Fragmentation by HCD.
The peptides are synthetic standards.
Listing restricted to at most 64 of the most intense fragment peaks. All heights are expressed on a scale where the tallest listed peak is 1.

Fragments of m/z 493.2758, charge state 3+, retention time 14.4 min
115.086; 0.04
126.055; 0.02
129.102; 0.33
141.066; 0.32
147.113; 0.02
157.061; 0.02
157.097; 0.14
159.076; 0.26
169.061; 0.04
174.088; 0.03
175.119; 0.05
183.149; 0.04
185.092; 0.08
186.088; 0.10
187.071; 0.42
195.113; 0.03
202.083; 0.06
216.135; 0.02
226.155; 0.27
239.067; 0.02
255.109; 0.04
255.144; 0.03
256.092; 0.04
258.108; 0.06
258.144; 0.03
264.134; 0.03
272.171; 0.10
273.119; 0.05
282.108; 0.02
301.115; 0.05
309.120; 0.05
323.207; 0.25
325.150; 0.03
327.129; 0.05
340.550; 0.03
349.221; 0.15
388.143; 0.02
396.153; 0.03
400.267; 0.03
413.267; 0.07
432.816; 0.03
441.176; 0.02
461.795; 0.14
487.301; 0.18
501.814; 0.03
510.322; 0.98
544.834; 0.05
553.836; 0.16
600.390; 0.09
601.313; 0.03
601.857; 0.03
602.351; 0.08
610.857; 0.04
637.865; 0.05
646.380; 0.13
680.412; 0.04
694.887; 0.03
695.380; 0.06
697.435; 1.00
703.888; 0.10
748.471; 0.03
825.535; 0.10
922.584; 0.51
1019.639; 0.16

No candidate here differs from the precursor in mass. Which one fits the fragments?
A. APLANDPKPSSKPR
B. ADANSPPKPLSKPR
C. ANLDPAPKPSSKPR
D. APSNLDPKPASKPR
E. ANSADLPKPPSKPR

Answer: B

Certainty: firm, 99%
Fragment annotation: SP-CO internal (157.097), a2 (159.076), b2-H2O (169.061), NS-CO internal (174.088), y1 (175.119), SP internal (185.092), AN internal (186.088), b2 (187.071), PP internal (195.113), NS internal (202.083), SK internal (216.135), PK internal (226.155), ANS-H2O internal (255.109), y2-NH3 (255.144), b3 (258.108), y2 (272.171), ANS internal (273.119), DAN internal (301.115), PPK internal (323.207), y6++ (349.221), DANS internal (388.143), y3 (400.267), y7++ (413.267), b5-H2O (441.176), y8++ (461.795), y4 (487.301), y9-NH3++ (501.814), y9++ (510.322), y10-H2O++ (544.834), y10++ (553.836), y5 (600.390), y11-H2O++ (601.857), y11-NH3++ (602.351), y11++ (610.857), y12-NH3++ (637.865), y12++ (646.380), y6-NH3 (680.412), y13-H2O++ (694.887), y13-NH3++ (695.380), y6 (697.435), y13++ (703.888), y7 (825.535), y8 (922.584), y9 (1019.639)